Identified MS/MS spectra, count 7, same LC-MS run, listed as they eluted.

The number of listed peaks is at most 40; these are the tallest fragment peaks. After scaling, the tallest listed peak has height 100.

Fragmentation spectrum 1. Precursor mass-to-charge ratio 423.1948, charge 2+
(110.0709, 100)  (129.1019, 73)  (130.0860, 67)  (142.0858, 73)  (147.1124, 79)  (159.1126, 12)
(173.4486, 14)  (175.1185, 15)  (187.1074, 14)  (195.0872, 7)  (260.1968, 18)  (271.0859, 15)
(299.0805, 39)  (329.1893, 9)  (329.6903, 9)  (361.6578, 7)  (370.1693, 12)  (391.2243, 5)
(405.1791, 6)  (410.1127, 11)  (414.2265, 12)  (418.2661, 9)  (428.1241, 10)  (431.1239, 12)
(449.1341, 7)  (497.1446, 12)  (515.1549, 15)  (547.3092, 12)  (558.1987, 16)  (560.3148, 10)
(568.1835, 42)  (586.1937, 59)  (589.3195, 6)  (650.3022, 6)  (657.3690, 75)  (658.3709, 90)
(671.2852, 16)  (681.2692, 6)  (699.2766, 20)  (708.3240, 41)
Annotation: 147.1124: y1 +K; 260.1968: y2 +L; 418.2661: y4 +SA; 547.3092: y5 +E; 708.3240: y6 +C[+58.0055]; 299.0805: b2 +HC[+58.0055]; 428.1241: b3 +E; 515.1549: b4 +S; 586.1937: b5 +A; 699.2766: b6 +L; 129.1019: y1-H2O; 130.0860: y1-NH3; 410.1127: b3-H2O; 497.1446: b4-H2O; 568.1835: b5-H2O; 681.2692: b6-H2O; 271.0859: a2; 558.1987: a5; 671.2852: a6; 449.1341: internal C[+58.0055]ESA; 110.0709: immonium H
Best candidate: HC[+58.0055]ESALK [0.90]
Protein's organism: [Clostridium] asparagiforme

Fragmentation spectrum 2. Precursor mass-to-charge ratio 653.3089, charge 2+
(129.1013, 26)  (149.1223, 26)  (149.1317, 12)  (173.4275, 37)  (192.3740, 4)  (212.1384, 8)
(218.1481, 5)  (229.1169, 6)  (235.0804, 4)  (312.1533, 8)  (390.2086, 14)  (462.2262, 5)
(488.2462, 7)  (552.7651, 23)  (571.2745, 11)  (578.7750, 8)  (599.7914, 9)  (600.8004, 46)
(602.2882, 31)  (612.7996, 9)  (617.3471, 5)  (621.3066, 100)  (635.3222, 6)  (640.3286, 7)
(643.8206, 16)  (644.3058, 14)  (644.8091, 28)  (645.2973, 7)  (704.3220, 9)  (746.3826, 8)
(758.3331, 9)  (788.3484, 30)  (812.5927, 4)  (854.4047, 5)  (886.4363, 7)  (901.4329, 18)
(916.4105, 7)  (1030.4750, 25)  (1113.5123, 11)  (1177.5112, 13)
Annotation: 390.2086: y4; 602.2882: y6 +PD; 788.3484: y8 +GE; 901.4329: y9 +L; 1030.4750: y10 +E; 1177.5112: y11 +M(ox); 704.3220: b6; 916.4105: b8 +PD; 1113.5123: y11-CH4SO; 212.1384: b2-CH4SO; 640.3286: b6-CH4SO; 621.3066: prec-CH4SO 2+; 644.3058: prec-H2O 2+
Best candidate: KM(ox)ELGEPDASGR [0.99]
Modified residues: oxidation on M2; Monoisotopic mass: 1304.6031 Da

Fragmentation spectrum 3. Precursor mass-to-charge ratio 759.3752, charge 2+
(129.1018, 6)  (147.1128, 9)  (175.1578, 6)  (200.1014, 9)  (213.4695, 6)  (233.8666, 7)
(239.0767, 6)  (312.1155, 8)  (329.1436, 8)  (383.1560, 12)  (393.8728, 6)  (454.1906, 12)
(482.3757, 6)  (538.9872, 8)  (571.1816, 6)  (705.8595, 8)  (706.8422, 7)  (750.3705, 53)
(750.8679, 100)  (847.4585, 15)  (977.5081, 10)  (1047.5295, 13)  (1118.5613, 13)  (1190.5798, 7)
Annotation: 147.1128: y1 +K; 847.4585: y8; 1047.5295: y10 +AE; 1118.5613: y11 +A; 200.1014: b2 +QA; 329.1436: b3 +E; 129.1018: y1-H2O; 312.1155: b3-NH3; 383.1560: b4-NH3; 454.1906: b5-NH3; 750.3705: prec-H2O 2+; 750.8679: prec-NH3 2+
Best candidate: QAEAAAESAEKDAVK [0.90]
Modified residues: none; Monoisotopic mass: 1516.7369 Da

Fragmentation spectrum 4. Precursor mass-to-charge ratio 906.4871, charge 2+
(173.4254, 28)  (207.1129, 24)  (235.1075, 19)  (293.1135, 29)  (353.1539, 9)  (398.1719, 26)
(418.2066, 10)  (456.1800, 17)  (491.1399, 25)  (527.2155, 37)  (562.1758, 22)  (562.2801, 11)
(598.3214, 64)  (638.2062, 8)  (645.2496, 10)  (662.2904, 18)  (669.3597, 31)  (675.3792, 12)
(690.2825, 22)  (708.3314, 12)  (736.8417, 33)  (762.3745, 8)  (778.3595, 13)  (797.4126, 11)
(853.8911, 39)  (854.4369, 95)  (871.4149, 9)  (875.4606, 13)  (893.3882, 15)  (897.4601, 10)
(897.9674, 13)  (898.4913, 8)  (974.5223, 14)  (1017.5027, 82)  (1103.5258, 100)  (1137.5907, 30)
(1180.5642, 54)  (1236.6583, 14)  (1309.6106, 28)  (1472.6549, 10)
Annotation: 418.2066: y4; 762.3745: y7 +TKD; 875.4606: y8 +L; 974.5223: y9 +V; 1137.5907: y10 +Y; 1236.6583: y11 +V; 675.3792: b6; 897.9674: prec-NH3 2+
Best candidate: KFTAQVYVLTKDEGGR [0.90]
Modified residues: none; Monoisotopic mass: 1810.9577 Da

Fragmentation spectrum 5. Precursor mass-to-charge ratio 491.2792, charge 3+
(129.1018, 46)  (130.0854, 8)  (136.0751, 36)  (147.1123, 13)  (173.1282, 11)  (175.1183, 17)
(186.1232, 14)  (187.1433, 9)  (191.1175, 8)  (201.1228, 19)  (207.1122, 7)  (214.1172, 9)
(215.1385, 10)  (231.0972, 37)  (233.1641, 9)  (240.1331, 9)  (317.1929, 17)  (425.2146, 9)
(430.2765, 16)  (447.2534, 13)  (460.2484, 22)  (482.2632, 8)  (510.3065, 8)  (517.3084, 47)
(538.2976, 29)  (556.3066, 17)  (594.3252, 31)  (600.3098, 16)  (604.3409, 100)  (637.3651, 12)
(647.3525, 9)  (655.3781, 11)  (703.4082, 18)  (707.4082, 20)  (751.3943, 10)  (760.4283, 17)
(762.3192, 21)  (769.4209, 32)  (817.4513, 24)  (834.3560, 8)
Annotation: 175.1183: y1 +R; 317.1929: y3 +AA; 430.2765: y4 +L; 517.3084: y5 +S; 604.3409: y6 +S; 703.4082: y7 +V; 817.4513: y8 +N; 556.3066: b6; 655.3781: b7 +V; 769.4209: b8 +N; 240.1331: b2-H2O; 425.2146: b5-H2O; 538.2976: b6-H2O; 637.3651: b7-H2O; 173.1282: internal SL-CO; 186.1232: internal KG; 201.1228: internal SL; 214.1172: internal VN
Best candidate: EKGGAIVNVSSLAAR [0.99]
Modified residues: none; Monoisotopic mass: 1470.8154 Da; Protein's organism: Enterocloster hominis

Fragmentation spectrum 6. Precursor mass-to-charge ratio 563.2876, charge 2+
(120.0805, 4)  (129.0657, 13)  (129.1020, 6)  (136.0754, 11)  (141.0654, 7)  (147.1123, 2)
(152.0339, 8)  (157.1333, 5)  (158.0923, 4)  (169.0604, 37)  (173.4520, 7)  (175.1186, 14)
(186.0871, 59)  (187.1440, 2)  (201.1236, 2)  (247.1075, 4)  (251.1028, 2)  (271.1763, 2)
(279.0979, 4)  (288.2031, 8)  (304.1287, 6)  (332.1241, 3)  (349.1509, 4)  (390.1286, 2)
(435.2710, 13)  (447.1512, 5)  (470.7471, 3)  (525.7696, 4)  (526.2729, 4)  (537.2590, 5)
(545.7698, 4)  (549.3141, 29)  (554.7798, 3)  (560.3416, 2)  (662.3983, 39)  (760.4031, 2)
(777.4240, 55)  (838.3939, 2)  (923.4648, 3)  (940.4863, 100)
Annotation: 175.1186: y1 +R; 288.2031: y2 +I; 435.2710: y3 +F; 549.3141: y4 +N; 662.3983: y5 +L; 777.4240: y6 +D; 940.4863: y7 +Y; 470.7471: y7 2+; 186.0871: b2 +GQ; 349.1509: b3 +Y; 271.1763: y2-NH3; 760.4031: y6-NH3; 923.4648: y7-NH3; 525.7696: y8-H2O 2+; 169.0604: b2-NH3; 332.1241: b3-NH3; 447.1512: b4-NH3; 158.0923: a2; 554.7798: prec-NH3 2+; 251.1028: internal YD-CO; 279.0979: internal YD; 120.0805: immonium F; 136.0754: immonium Y; 526.2729: y8-H2O 2+ isotope
Best candidate: GQYDLNFIR [0.99]
Modified residues: none; Monoisotopic mass: 1124.5615 Da

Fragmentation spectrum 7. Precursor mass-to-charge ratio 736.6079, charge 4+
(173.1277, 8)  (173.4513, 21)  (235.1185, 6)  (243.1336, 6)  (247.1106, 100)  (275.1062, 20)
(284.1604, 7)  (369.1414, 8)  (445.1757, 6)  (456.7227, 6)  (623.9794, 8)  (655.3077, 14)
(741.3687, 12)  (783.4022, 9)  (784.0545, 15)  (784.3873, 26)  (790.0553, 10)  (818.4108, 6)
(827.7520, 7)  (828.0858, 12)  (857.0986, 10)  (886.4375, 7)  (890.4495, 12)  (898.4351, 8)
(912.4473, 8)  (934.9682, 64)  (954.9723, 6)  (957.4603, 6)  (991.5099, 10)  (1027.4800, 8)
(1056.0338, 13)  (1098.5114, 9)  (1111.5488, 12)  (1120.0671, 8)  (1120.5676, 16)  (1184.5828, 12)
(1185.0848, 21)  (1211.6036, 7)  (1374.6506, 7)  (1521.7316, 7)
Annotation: 655.3077: y5; 783.4022: y6 +K; 912.4473: y7 +E; 456.7227: y7 2+; 1027.4800: y8 +D; 1098.5114: y9 +A; 1211.6036: y10 +L; 1374.6506: y11 +Y; 1521.7316: y12 +F; 886.4375: y14 2+ +HI; 934.9682: y15 2+ +P; 991.5099: y16 2+ +L; 1056.0338: y17 2+ +E; 1120.0671: y18 2+ +Q; 1184.5828: y19 2+ +E; 790.0553: y19 3+; 827.7520: y20 3+ +I; 890.4495: y22 3+ +TS; 275.1062: b2 +C[+58.0055]I; 1111.5488: y18-NH3 2+; 445.1757: b4-H2O; 247.1106: a2; 235.1185: internal PH; 243.1336: internal IE; 828.0858: y20 3+ isotope; 1120.5676: y18 2+ isotope; 1185.0848: y19 2+ isotope
Best candidate: C[+58.0055]ITSIEQELPHIFYLADEKSETYR [0.90]
Protein's organism: [Clostridium] asparagiforme

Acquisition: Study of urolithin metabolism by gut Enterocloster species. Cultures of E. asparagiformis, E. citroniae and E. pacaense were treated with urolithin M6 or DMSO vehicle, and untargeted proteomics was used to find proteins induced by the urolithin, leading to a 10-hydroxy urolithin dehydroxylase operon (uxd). The peptides come from proteins digested with trypsin. Spectrometer: Orbitrap Fusion.